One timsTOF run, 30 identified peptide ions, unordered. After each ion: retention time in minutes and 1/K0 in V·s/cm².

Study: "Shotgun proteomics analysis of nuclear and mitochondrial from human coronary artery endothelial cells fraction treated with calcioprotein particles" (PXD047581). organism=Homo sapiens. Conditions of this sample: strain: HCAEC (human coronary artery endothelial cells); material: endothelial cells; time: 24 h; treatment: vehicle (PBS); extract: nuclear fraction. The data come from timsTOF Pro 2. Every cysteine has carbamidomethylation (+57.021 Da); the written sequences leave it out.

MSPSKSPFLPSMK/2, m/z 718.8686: 22.6 min, 1/K0 1.001
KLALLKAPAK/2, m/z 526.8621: 11.3 min, 1/K0 0.886
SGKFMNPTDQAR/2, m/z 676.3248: 10.2 min, 1/K0 0.941
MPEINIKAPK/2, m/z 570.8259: 20.1 min, 1/K0 0.915
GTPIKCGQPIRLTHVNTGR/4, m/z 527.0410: 13.8 min, 1/K0 0.866
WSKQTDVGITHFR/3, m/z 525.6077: 16.0 min, 1/K0 0.819
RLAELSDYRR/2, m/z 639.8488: 10.6 min, 1/K0 0.953
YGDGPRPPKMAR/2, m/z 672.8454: 9.0 min, 1/K0 0.949
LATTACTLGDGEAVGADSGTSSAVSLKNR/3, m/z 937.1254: 24.7 min, 1/K0 1.153
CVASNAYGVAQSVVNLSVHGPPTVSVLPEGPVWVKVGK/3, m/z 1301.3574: 49.8 min, 1/K0 1.339
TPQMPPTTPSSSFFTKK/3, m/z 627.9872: 26.2 min, 1/K0 0.904
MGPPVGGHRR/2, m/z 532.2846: 7.0 min, 1/K0 0.861
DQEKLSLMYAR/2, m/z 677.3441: 21.5 min, 1/K0 0.970
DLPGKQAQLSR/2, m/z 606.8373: 10.8 min, 1/K0 0.931
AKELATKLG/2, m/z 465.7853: 8.8 min, 1/K0 0.824
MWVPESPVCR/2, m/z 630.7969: 28.2 min, 1/K0 0.893
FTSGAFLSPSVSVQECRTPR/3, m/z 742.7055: 28.9 min, 1/K0 0.998
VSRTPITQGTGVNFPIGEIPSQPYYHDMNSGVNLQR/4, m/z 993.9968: 41.4 min, 1/K0 1.005
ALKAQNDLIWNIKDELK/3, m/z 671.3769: 34.7 min, 1/K0 0.959
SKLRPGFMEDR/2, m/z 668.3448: 10.9 min, 1/K0 0.951
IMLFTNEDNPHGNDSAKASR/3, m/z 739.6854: 17.1 min, 1/K0 0.908
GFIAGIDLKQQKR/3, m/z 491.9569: 19.4 min, 1/K0 0.815
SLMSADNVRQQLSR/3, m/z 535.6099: 20.7 min, 1/K0 0.802
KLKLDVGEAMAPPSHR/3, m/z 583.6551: 17.5 min, 1/K0 0.884
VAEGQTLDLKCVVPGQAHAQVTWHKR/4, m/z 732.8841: 24.3 min, 1/K0 0.966
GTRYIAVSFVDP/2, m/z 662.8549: 35.5 min, 1/K0 0.954
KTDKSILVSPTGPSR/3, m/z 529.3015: 12.0 min, 1/K0 0.824
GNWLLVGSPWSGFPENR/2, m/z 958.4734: 49.0 min, 1/K0 1.110
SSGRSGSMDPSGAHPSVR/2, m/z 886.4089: 8.1 min, 1/K0 1.072
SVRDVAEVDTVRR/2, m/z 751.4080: 11.2 min, 1/K0 1.000